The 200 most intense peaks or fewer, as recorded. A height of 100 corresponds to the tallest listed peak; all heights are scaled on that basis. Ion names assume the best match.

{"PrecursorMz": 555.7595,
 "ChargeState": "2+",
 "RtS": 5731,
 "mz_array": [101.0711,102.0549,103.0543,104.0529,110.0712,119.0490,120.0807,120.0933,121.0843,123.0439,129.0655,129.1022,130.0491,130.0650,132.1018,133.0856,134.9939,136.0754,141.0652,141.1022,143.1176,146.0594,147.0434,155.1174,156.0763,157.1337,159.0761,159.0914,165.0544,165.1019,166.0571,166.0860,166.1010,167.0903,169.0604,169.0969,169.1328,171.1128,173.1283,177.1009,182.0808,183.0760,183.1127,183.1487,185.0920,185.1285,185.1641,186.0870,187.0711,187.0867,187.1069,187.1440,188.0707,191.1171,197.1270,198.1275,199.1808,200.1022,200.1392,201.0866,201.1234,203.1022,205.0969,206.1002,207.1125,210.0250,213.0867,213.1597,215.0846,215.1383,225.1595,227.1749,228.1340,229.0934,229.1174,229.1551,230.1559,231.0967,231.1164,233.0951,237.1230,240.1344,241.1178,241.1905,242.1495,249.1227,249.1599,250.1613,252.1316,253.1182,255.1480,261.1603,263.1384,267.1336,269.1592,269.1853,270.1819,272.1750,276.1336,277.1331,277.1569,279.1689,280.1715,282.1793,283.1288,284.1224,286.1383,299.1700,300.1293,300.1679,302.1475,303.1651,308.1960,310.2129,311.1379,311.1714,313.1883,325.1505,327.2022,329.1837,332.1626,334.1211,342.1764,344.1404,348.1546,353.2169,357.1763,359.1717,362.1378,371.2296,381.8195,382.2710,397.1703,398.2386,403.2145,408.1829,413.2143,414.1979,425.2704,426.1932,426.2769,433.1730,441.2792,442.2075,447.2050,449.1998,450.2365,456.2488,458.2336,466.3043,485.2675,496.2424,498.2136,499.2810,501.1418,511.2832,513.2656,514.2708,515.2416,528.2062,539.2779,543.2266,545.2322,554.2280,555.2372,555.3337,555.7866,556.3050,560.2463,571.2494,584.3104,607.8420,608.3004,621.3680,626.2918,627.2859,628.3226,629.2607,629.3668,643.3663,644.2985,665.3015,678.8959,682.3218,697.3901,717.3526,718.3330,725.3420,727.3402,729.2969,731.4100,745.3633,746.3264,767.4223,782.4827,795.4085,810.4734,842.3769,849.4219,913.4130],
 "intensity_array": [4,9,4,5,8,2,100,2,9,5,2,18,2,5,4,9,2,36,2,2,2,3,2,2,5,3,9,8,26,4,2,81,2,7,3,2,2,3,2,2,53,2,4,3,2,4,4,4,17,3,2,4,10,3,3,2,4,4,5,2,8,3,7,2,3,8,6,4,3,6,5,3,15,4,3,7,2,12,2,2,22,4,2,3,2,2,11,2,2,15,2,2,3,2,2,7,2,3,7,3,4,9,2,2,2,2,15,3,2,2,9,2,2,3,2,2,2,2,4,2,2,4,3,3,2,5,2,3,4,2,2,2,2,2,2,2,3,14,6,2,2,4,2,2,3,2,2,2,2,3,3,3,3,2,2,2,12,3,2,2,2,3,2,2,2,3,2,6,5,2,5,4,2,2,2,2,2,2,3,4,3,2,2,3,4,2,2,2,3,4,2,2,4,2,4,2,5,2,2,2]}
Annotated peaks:
ion	m/z
y1	166.0860
y2	237.1230
b2	187.0711
b3	286.1383
b4	414.1979
b5	513.2656
y3-H2O	348.1546
y4-H2O	449.1998
b2-H2O	169.0604
b4-NH3	397.1703
b5-NH3	496.2424
b6-H2O	626.2918
b6-NH3	627.2859
b7-H2O	727.3402
a2	159.0761
a5	485.2675
internal AVQ	299.1700
internal VQV	327.2022
internal VMT	332.1626
internal QVM	359.1717
internal MTE	362.1378
internal AVQV	398.2386
internal MTEA	433.1730
imm Q	101.0711
imm E	102.0549
imm M	104.0529
imm F	120.0807
imm F M+1	121.0843
y1 M+1	167.0903
b5 M+1	514.2708
Putative IDs:
1. DAVQVMTEAF 99%
Modifications: none
Molecular formula: C48H75N11O17S
Monoisotopic mass: 1109.5063 Da
Matched intensity: 34%
Bond coverage: 6 of 9
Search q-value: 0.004
Protein: Glutamate receptor 2 (GRIA2, P42262)
Residues: 302-311

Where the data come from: This sample is of Homo sapiens origin. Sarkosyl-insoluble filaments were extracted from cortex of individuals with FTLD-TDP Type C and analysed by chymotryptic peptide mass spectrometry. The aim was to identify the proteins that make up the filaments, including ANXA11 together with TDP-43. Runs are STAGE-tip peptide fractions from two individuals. Sample conditions: material: prefrontal cortex, sarkosyl-insoluble filament extract; clinical group: FTLD-TDP type C; extract: sarkosyl-insoluble, chymotrypsin digest; fraction: 1. The proteins were cleaved with chymotrypsin. The fragmentation method was HCD, and the measurements were made on Q Exactive Plus.